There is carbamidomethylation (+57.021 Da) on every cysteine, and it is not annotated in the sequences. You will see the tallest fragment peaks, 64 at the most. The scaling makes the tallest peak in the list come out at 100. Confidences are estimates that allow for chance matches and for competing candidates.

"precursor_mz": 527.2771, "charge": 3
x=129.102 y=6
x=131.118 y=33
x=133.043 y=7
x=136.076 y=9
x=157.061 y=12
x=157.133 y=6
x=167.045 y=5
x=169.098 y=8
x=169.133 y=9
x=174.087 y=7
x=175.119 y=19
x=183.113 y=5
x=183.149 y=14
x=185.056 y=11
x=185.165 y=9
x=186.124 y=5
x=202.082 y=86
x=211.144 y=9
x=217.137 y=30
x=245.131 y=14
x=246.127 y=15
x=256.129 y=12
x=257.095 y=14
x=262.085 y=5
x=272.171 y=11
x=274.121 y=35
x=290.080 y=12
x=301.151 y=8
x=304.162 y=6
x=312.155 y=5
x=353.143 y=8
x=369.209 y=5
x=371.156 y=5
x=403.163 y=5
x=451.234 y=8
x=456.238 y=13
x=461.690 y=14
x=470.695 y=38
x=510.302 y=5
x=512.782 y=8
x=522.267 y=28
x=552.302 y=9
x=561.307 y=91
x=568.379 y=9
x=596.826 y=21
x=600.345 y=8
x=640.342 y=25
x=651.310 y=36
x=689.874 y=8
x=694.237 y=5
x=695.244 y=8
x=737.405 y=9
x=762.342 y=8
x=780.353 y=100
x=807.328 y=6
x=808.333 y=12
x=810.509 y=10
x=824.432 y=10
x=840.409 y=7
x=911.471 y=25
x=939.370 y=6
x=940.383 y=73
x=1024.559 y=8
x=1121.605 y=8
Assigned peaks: y10 2+ 561.307, b2 202.082, internal-PLSSH 522.267, y8 911.471, y12 2+ 640.342, y11 2+ 596.826, y1 175.119, y8 2+ 456.238, internal-SAP 256.129, b2-NH3 185.056, y2 272.171, y7 824.432, y10-H2O 2+ 552.302, y6 737.405, y9 2+ 512.782, y13 2+ 689.874, y5 600.345, y10 1121.605, b3 301.151, y9 1024.559, a2 174.087, y6 2+ 369.209, b4-NH3 371.156
Top hit: SNVSAPLSSHNTLPR 99%
Calculated monoisotopic mass: 1578.8114 Da | Protein match: PDZ and LIM domain protein Zasp (PSYICH_LOCUS8488, A0A9P0CZ39) | Measured neutral mass: 1578.809 Da

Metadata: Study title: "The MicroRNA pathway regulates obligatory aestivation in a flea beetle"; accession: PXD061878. The sample is from Psylliodes chrysocephalus. Sample details: material: whole body, adult females (pool of 4). enzyme=trypsin. Mass spectrometer Q Exactive, fragmentation HCD.